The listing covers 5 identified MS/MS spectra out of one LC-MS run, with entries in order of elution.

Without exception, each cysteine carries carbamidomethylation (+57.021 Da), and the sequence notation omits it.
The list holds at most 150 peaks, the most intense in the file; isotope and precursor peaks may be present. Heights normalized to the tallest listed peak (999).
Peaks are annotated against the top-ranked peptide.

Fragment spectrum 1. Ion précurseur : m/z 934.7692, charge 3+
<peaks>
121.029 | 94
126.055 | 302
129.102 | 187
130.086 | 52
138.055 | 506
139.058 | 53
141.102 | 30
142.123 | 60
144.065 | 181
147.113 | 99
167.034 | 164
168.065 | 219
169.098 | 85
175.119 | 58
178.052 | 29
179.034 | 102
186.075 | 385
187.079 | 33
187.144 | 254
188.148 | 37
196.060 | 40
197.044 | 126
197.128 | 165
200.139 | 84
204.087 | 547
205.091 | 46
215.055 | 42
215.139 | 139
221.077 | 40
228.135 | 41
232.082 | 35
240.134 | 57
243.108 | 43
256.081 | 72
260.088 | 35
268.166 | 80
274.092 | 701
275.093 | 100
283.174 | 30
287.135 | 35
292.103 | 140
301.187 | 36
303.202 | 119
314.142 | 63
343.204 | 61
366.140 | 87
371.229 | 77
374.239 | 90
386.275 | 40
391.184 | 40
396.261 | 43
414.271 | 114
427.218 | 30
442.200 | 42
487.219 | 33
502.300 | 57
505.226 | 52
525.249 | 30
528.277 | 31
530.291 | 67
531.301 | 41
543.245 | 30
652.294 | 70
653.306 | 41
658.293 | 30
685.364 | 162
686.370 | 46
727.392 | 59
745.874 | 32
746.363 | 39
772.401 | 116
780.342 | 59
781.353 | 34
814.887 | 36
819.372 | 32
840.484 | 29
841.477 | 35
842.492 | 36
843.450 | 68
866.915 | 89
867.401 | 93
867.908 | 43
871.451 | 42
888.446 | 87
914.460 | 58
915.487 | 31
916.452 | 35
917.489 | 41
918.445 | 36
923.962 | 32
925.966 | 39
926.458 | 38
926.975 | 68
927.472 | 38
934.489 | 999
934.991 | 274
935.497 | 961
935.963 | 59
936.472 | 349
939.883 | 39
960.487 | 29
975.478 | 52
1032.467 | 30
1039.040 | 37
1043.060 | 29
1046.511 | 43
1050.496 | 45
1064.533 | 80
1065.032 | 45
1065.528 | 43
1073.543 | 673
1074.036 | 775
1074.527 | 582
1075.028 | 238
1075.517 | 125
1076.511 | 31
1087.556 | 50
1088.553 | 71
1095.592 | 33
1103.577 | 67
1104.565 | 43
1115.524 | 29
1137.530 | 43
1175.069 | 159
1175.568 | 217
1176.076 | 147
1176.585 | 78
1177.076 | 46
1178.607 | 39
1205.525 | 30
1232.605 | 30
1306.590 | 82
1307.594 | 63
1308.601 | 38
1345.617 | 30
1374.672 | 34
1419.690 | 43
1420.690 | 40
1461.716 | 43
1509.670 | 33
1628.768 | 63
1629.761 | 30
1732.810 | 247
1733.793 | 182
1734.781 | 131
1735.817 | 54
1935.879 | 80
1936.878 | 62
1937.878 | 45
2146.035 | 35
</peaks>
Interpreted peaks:
138.055: oxonium HexNAc fragment
139.058: oxonium HexNAc fragment 13C
141.102: internal-PA-CO
144.065: oxonium HexNAc fragment
168.065: oxonium HexNAc-2H2O
169.098: internal-PA
175.119: y1+
186.075: oxonium HexNAc-H2O
187.079: oxonium HexNAc-H2O 13C
187.144: internal-TL-CO
188.148: internal-TL-CO 13C
197.128: internal-TL-H2O
200.139: b2+
204.087: oxonium HexNAc
205.091: oxonium HexNAc 13C
215.139: internal-TL
274.092: oxonium NeuAc-H2O
275.093: oxonium NeuAc-H2O 13C
292.103: oxonium NeuAc
301.187: b3+
343.204: y3+
366.140: oxonium HexHexNAc
386.275: a4+
396.261: b4-H2O+
414.271: b4+
427.218: internal-LPSE
685.364: y7+
686.370: y7+ 13C
727.392: b7+
772.401: y8+
814.887: b16-NH3++
866.915: y17++
914.460: y10+
1073.543: Y0++
1074.036: Y0++ 13C
1175.069: Y1++
1175.568: Y1++ 13C
1176.076: Y1++ 13C2
1176.585: Y1++ 13C3
1306.590: y13+
1307.594: y13+ 13C
1308.601: y13+ 13C2
1374.672: b13+
1419.690: y14+
1420.690: y14+ 13C
1461.716: b14+
1628.768: b16-NH3+
1629.761: b16-NH3+ 13C
1732.810: y17+
2146.035: Y0+
Interpretation: AKTLPSEITMCAASPSASPAR, carrying O-linked sugar of composition HexNAc1Hex1NeuAc1 (+656.228 Da) at an undetermined site
Est. probability: 0.90

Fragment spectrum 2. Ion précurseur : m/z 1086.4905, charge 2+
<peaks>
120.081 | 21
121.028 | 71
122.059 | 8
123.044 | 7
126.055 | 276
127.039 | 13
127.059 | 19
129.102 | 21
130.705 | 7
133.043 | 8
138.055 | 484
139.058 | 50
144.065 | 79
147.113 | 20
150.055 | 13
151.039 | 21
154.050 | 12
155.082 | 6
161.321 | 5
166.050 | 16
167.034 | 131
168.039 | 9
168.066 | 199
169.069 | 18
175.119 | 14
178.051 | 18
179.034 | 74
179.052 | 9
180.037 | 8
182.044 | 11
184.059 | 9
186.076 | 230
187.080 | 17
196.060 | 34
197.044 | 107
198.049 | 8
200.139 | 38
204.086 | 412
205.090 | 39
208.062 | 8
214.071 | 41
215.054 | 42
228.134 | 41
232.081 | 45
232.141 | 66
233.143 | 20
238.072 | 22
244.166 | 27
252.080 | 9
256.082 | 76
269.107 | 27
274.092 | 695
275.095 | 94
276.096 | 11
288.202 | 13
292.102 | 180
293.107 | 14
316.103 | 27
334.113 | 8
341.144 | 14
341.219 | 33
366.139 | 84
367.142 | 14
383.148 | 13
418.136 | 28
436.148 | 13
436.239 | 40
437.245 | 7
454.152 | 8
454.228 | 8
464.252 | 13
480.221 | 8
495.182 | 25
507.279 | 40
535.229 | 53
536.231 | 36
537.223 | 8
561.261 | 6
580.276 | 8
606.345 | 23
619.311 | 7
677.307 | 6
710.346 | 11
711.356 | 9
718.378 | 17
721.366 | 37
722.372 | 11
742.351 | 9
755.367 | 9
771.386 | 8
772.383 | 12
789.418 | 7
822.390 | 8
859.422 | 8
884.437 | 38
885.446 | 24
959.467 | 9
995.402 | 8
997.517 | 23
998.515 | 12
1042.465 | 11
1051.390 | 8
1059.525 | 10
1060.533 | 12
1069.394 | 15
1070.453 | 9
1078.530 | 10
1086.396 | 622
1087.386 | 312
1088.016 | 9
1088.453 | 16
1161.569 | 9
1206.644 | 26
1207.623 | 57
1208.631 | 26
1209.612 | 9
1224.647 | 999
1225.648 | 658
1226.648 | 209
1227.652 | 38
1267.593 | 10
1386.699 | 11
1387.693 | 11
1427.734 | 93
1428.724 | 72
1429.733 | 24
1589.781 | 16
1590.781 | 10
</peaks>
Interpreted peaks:
129.102: y1-H2O+
138.055: oxonium HexNAc fragment
139.058: oxonium HexNAc fragment 13C
144.065: oxonium HexNAc fragment
147.113: y1+
168.066: oxonium HexNAc-2H2O
169.069: oxonium HexNAc-2H2O 13C
186.076: oxonium HexNAc-H2O
187.080: oxonium HexNAc-H2O 13C
200.139: a2+
204.086: oxonium HexNAc
205.090: oxonium HexNAc 13C
228.134: b2+
274.092: oxonium NeuAc-H2O
275.095: oxonium NeuAc-H2O 13C
276.096: oxonium NeuAc-H2O 13C2
292.102: oxonium NeuAc
293.107: oxonium NeuAc 13C
341.219: b3+
366.139: oxonium HexHexNAc
367.142: oxonium HexHexNAc 13C
436.239: y4+
437.245: y4+ 13C
507.279: y5+
606.345: y6+
718.378: b6+
721.366: y7+
722.372: y7+ 13C
772.383: b7-NH3+
884.437: y8+
885.446: y8+ 13C
997.517: y9+
998.515: y9+ 13C
1060.533: b10-H2O+
1224.647: Y0+
1225.648: Y0+ 13C
1226.648: Y0+ 13C2
1227.652: Y0+ 13C3
1427.734: Y1+
Interpretation: NLLYDVASTTK plus O-linked sugar of composition HexNAc1Hex1NeuAc2 (+947.323 Da), site not determined
Est. probability: 0.90

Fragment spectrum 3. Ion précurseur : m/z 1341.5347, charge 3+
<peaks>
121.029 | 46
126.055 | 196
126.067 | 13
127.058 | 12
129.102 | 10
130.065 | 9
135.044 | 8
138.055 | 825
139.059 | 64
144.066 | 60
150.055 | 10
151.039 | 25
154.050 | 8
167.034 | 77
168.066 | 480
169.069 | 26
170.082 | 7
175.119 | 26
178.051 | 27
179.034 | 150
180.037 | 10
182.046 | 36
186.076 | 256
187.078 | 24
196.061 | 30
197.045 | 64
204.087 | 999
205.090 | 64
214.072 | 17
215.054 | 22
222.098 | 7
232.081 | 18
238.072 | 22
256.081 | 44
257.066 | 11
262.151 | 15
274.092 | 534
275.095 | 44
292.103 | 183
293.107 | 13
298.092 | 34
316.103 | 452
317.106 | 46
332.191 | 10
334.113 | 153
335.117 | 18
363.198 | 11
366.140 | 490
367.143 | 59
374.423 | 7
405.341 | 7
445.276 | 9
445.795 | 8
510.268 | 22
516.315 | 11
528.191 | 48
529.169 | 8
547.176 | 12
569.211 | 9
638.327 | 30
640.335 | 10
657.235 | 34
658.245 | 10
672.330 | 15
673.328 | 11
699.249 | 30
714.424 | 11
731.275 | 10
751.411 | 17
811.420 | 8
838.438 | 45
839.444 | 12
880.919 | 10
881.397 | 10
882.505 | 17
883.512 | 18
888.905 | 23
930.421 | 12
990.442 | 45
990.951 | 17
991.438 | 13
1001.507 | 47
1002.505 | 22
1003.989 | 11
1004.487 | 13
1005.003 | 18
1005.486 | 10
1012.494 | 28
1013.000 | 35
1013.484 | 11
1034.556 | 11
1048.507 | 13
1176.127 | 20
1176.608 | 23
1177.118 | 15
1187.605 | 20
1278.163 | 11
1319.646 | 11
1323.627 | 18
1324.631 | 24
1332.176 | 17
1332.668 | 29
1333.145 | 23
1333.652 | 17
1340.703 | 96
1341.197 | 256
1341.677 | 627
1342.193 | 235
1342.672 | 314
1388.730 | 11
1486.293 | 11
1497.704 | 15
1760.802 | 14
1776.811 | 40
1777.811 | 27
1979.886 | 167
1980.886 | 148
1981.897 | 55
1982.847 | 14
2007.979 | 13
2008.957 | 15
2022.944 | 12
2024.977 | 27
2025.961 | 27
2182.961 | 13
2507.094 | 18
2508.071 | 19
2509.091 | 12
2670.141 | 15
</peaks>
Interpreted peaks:
138.055: oxonium HexNAc fragment
139.059: oxonium HexNAc fragment 13C
144.066: oxonium HexNAc fragment
168.066: oxonium HexNAc-2H2O
169.069: oxonium HexNAc-2H2O 13C
175.119: y1+
186.076: oxonium HexNAc-H2O
187.078: oxonium HexNAc-H2O 13C
204.087: oxonium HexNAc
205.090: oxonium HexNAc 13C
262.151: y2+
274.092: oxonium NeuAc-H2O
275.095: oxonium NeuAc-H2O 13C
292.103: oxonium NeuAc
293.107: oxonium NeuAc 13C
363.198: y3+
366.140: oxonium HexHexNAc
367.143: oxonium HexHexNAc 13C
510.268: y4+
528.191: oxonium Hex2HexNAc
638.327: y5+
657.235: oxonium HexHexNAcNeuAc
751.411: y6+
838.438: y7+
839.444: y7+ 13C
888.905: Y0++
990.442: Y1++
990.951: Y1++ 13C
1001.507: y8+
1002.505: y8+ 13C
1187.605: y10+
1776.811: Y0+
1777.811: Y0+ 13C
1979.886: Y1+
1980.886: Y1+ 13C
1981.897: Y1+ 13C2
2182.961: Y2+
Interpretation: SEN[+2245.7990]GSDSVYSLQFTSR
Est. probability: 0.90
Chemical formula: C160H252N28O91
Theoretical neutral mass: 4021.5952 Da
Matched intensity: 56%
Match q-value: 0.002
Protein: Cystatin kininogen-type domain-containing protein (kng1, A0A8P4KQN8)
Protein's organism: Dicentrarchus labrax

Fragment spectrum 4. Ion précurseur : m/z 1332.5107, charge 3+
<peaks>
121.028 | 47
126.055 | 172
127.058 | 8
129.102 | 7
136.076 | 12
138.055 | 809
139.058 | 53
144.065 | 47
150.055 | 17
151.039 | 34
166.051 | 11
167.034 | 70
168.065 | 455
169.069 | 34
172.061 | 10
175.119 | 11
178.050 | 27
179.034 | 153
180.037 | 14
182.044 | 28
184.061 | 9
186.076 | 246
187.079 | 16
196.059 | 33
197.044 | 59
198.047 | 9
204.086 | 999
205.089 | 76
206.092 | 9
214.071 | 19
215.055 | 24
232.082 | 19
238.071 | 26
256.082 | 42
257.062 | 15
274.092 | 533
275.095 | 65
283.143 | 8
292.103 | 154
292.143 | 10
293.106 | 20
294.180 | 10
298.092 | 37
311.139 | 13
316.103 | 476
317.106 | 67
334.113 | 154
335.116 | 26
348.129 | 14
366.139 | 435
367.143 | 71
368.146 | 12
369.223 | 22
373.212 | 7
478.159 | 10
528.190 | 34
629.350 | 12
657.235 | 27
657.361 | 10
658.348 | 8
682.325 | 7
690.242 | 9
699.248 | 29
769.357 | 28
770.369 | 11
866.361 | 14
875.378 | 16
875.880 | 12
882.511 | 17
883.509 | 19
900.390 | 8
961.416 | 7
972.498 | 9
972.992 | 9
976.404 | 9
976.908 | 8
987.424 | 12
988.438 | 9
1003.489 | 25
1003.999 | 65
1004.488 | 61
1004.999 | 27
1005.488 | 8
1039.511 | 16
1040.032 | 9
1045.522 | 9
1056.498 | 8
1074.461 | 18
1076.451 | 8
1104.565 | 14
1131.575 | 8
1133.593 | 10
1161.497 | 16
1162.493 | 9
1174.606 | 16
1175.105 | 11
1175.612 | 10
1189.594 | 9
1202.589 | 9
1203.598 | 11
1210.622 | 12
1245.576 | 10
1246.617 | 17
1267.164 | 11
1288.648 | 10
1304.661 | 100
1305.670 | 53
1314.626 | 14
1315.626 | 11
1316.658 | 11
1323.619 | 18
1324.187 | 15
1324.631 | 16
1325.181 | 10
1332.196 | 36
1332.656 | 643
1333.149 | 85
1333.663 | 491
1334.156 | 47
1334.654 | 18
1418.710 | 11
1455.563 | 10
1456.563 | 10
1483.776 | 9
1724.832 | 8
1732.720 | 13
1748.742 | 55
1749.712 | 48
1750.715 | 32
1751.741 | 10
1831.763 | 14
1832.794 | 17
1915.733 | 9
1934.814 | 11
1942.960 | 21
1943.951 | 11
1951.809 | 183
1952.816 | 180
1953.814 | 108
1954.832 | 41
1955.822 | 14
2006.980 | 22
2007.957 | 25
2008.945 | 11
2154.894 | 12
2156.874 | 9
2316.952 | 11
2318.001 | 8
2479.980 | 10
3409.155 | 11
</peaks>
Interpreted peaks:
129.102: y1-H2O+
136.076: Imm-Y
138.055: oxonium HexNAc fragment
139.058: oxonium HexNAc fragment 13C
144.065: oxonium HexNAc fragment
168.065: oxonium HexNAc-2H2O
169.069: oxonium HexNAc-2H2O 13C
186.076: oxonium HexNAc-H2O
187.079: oxonium HexNAc-H2O 13C
204.086: oxonium HexNAc
205.089: oxonium HexNAc 13C
206.092: oxonium HexNAc 13C2
274.092: oxonium NeuAc-H2O
275.095: oxonium NeuAc-H2O 13C
292.103: oxonium NeuAc
293.106: oxonium NeuAc 13C
294.180: y2+
311.139: b2+
366.139: oxonium HexHexNAc
367.143: oxonium HexHexNAc 13C
368.146: oxonium HexHexNAc 13C2
528.190: oxonium Hex2HexNAc
657.235: oxonium HexHexNAcNeuAc
769.357: y6+
987.424: y8+
1074.461: y9+
1161.497: y10+
1162.493: y10+ 13C
1455.563: b12+
1456.563: b12+ 13C
1748.742: Y0+
1951.809: Y1+
1952.816: Y1+ 13C
1953.814: Y1+ 13C2
1954.832: Y1+ 13C3
2154.894: Y2+
2316.952: Y3+
Interpretation: YFYN[+2245.7990]SSSMSCEVFK via the M+1 peak
Est. probability: 0.90
Chemical formula: C164H248N24O86S2
Theoretical neutral mass: 3993.5212 Da
Matched intensity: 54%
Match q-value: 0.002
Protein: Protein AMBP (LOC127370529, A0A8P4GKL5)
Protein's organism: Dicentrarchus labrax

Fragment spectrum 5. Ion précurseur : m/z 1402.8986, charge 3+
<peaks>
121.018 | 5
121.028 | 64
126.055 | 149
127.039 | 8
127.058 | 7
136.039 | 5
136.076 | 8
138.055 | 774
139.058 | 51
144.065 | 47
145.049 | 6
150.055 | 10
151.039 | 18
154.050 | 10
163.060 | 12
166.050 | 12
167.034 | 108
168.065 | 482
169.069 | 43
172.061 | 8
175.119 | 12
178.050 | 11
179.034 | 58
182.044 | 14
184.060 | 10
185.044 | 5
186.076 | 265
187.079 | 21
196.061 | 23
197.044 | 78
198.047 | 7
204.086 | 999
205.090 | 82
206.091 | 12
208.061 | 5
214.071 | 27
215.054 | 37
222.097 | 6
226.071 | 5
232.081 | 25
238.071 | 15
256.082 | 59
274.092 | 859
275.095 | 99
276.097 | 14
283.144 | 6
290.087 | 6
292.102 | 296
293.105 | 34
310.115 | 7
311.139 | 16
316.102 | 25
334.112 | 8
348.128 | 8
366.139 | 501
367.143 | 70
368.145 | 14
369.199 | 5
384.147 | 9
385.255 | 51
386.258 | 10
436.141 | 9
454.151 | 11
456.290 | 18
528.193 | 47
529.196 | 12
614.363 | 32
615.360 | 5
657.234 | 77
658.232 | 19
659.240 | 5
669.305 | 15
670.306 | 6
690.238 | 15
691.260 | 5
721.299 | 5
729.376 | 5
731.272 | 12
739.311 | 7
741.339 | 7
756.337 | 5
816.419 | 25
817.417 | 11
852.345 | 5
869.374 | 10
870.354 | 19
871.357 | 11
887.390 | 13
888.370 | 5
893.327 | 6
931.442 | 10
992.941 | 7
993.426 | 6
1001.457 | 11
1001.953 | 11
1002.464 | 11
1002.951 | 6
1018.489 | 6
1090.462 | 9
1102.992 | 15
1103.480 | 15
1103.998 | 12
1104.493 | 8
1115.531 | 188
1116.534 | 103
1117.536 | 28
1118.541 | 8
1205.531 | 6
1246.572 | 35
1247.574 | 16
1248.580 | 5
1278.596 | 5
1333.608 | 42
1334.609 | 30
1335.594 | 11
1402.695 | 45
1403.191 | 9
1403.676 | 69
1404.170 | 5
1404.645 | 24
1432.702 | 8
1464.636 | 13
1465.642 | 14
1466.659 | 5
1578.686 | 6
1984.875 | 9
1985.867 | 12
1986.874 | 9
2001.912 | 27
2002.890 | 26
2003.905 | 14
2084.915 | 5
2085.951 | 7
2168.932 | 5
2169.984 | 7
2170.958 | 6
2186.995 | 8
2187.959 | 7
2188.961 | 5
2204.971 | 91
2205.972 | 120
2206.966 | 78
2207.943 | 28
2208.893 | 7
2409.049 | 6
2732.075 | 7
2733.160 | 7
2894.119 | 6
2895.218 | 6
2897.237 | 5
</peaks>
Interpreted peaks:
138.055: oxonium HexNAc fragment
139.058: oxonium HexNAc fragment 13C
144.065: oxonium HexNAc fragment
168.065: oxonium HexNAc-2H2O
169.069: oxonium HexNAc-2H2O 13C
175.119: y1+
186.076: oxonium HexNAc-H2O
187.079: oxonium HexNAc-H2O 13C
204.086: oxonium HexNAc
205.090: oxonium HexNAc 13C
206.091: oxonium HexNAc 13C2
274.092: oxonium NeuAc-H2O
275.095: oxonium NeuAc-H2O 13C
276.097: oxonium NeuAc-H2O 13C2
292.102: oxonium NeuAc
293.105: oxonium NeuAc 13C
311.139: b2+
366.139: oxonium HexHexNAc
367.143: oxonium HexHexNAc 13C
368.145: oxonium HexHexNAc 13C2
385.255: y3+
386.258: y3+ 13C
456.290: y4+
528.193: oxonium Hex2HexNAc
529.196: oxonium Hex2HexNAc 13C
614.363: y6+
615.360: y6+ 13C
657.234: oxonium HexHexNAcNeuAc
658.232: oxonium HexHexNAcNeuAc 13C
659.240: oxonium HexHexNAcNeuAc 13C2
669.305: b5+
670.306: b5+ 13C
816.419: y8+
817.417: y8+ 13C
870.354: b7-NH3+
871.357: b7-NH3+ 13C
931.442: y9+
1001.457: y10-NH3+
1002.464: y10-NH3+ 13C
1102.992: Y1++
1115.531: y11+
1116.534: y11+ 13C
1117.536: y11+ 13C2
1118.541: y11+ 13C3
1246.572: y12+
1247.574: y12+ 13C
1248.580: y12+ 13C2
1333.608: y13+
1334.609: y13+ 13C
1464.636: y14+
1465.642: y14+ 13C
2001.912: Y0+
2204.971: Y1+
2205.972: Y1+ 13C
2206.966: Y1+ 13C2
Interpretation: YFIN[+2204.7724]MSMPSDSDSAAPLR
Est. probability: 0.90
Chemical formula: C170H268N28O90S2
Theoretical neutral mass: 4205.6696 Da
Matched intensity: 80%
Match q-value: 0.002
Protein: Saxitoxin and tetrodotoxin-binding protein 1 (A0A8C4IPC3)
Protein's organism: Dicentrarchus labrax

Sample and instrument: Organism: Dicentrarchus labrax. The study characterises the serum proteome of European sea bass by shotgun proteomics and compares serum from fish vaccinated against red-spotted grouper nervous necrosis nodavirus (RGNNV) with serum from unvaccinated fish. Serum proteins run briefly into SDS-PAGE, excised as a single band, trypsin digested; peptides separated by reverse-phase nanoLC (Vanquish Neo) and analysed label-free on an Orbitrap Exploris 480. Sample details: material: blood serum. Digested with trypsin. Measured on Orbitrap Exploris 480.